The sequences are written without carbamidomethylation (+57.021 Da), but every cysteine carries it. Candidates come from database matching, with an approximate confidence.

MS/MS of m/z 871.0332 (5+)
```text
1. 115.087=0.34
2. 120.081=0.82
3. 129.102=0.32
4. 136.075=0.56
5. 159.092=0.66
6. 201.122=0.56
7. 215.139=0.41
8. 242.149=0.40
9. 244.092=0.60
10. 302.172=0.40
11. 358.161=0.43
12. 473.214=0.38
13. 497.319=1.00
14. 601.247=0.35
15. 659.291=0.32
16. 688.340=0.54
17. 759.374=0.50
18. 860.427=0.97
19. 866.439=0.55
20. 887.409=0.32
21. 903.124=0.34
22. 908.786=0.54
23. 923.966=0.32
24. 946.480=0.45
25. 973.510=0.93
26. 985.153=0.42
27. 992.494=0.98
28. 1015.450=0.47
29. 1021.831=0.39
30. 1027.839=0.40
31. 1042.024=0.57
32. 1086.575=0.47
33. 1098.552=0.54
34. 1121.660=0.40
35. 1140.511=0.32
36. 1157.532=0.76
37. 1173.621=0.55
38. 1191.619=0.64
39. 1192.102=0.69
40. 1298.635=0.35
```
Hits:
#1 AAPFNNWLDGAIEDLQDVWLVHSVEETQSLLTAHEQFK [90%]
PTMs: none | Calculated mass: 4350.1233 Da | Precursor error: +1.4 ppm | Matched intensity: 72% | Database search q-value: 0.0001 | Observed mass: 4350.130 Da | Order not fixed by the main ion series: A1-A11, E13-D14, D17-V18, S23-Q28, H34-K38
Peak identities:
688.340 → y5
759.374 → y6
860.427 → y7
973.510 → y8
1086.575 → y9
1173.621 → y10
923.966 → y16²⁺
992.494 → y17²⁺
1042.024 → y18²⁺
1098.552 → y19²⁺
1191.619 → y20²⁺
1298.635 → y22²⁺
908.786 → y23³⁺
946.480 → y24³⁺
1027.839 → y26³⁺
1157.532 → b11
129.102 → y1-H2O
1140.511 → b11-NH3
115.087 → a2
201.122 → internal SL
215.139 → internal LT
242.149 → internal LQ
244.092 → internal QD
358.161 → internal IED
473.214 → internal PFNN
659.291 → internal PFNNW
120.081 → immonium F
159.092 → immonium W

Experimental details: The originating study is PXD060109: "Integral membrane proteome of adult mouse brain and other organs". This one is from Mus musculus. Conditions of this sample: genotype: wild type; material: skeletal muscle; extract: integral membrane fraction (carbonate-extracted); time: adult. The proteins underwent trypsin digestion.